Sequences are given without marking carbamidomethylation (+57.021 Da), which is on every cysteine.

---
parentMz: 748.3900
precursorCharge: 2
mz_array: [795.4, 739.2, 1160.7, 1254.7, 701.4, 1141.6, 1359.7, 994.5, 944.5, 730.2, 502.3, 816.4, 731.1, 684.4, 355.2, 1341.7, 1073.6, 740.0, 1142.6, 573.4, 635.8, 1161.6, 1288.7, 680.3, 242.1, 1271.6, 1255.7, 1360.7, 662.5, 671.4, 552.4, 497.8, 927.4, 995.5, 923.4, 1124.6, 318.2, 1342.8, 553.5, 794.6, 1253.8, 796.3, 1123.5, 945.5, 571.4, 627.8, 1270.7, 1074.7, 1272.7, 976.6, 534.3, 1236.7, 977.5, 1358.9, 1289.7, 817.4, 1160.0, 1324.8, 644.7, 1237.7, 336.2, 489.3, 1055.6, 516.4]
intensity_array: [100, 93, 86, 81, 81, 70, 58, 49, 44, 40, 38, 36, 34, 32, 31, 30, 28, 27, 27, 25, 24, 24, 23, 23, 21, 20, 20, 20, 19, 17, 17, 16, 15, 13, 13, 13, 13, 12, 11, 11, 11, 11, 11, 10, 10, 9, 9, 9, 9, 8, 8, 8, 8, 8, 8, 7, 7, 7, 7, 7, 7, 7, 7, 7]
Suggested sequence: K(+8)AQSEQDQAFLSK(+8) [99%]
Modifications: a heavy SILAC label on K1 and a heavy SILAC label on K13 | Molecular formula: C51[13C]12H102N14[15N]4O23 | Theoretical neutral mass: 1494.7649 Da | Intensity explained: 84% | Taxon: Staphylococcus aureus | Residues the ladder does not order: none
Fragment assignments: 242.1 y(2), 318.2 b(3)-H2O, 336.2 b(3), 355.2 y(3), 497.8 b(9)++, 502.3 y(4), 534.3 b(5)-H2O, 552.4 b(5), 571.4 b(10)++, 573.4 y(5), 644.7 y(11)++, 671.4 b(12)++ or y(12)-H2O++, 680.3 b(6), 684.4 y(6)-NH3, 701.4 y(6), 739.2 prec-H2O++, 795.4 b(7), 796.3 b(7) isotope, 816.4 y(7), 817.4 y(7) isotope, 923.4 b(8), 927.4 y(8)-NH3, 944.5 y(8), 945.5 y(8) isotope, 976.6 b(9)-H2O, 994.5 b(9), 995.5 b(9) isotope, 1055.6 y(9)-H2O, 1073.6 y(9), 1074.7 y(9) isotope, 1123.5 b(10)-H2O, 1124.6 b(10)-NH3, 1141.6 b(10), 1160.7 y(10), 1161.6 y(10) isotope, 1236.7 b(11)-H2O, 1254.7 b(11), 1255.7 b(11) isotope, 1270.7 y(11)-H2O, 1271.6 y(11)-NH3, 1272.7 y(11)-NH3 isotope, 1288.7 y(11), 1289.7 y(11) isotope, 1324.8 b(12)-NH3, 1341.7 b(12), 1342.8 b(12) isotope, 1359.7 y(12), 1360.7 y(12) isotope

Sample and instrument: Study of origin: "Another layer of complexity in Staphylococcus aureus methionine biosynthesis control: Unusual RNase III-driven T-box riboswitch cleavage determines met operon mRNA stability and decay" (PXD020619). The origin of the sample is Staphylococcus aureus subsp. aureus str. Newman. Sample details: strain: Newman; material: cells; medium: chemically defined medium without methionine; treatment: methionine addition after methionine deprivation; dose: 10 mM methionine. Proteins were digested with trypsin. Fragment m/z values are accurate only to about 0.5.